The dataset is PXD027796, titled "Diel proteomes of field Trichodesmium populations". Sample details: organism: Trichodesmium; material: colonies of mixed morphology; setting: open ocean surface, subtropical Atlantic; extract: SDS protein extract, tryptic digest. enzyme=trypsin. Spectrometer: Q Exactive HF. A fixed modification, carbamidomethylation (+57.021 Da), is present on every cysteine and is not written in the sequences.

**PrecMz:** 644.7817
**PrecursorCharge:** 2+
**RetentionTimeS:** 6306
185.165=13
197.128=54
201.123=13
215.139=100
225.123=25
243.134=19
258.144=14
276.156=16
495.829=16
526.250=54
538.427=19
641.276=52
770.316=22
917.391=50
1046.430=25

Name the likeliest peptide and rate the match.
1. ELEFEDSYEK [0.99]

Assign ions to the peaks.
276.156  y2
526.250  y4
641.276  y5
770.316  y6
917.391  y7
1046.430  y8
243.134  b2
258.144  y2-H2O
225.123  b2-H2O
215.139  a2